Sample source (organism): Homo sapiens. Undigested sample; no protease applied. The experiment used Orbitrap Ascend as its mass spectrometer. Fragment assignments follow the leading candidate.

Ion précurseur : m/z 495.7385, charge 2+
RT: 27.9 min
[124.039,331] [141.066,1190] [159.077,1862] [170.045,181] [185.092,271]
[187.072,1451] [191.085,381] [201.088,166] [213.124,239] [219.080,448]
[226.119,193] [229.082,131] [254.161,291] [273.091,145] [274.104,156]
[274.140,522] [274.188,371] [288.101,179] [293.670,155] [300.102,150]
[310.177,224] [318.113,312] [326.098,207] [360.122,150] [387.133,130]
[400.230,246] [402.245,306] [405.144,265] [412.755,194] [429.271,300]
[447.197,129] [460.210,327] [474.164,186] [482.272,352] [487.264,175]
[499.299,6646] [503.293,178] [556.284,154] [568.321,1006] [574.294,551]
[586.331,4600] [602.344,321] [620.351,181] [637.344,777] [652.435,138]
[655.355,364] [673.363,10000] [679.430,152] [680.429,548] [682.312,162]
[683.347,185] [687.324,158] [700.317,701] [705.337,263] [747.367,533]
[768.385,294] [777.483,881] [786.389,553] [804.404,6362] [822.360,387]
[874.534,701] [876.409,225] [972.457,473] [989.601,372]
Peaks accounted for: 274.188: y2; 402.245: y3; 499.299: y4; 586.331: y5; 293.670: y5^2; 673.363: y6; 804.404: y7; 187.072: b2; 318.113: b3; 405.144: b4; 482.272: y4-17; 568.321: y5-18; 655.355: y6-18; 786.389: y7-18; 300.102: b3-18; 387.133: b4-18; 474.164: b5-18; 159.077: a2; 185.092: int. SP; 191.085: int. MS-28; 219.080: int. MS; 226.119: int. PQ
Candidate: GEMSSPQRV
Posterior probability: 0.99
Lower-ranked matches: none close
Mods: none
Molecular formula: C39H67N13O15S
Calculated mass: 989.4600 Da
Precursor error: +2.4 ppm
Explained intensity: 72%
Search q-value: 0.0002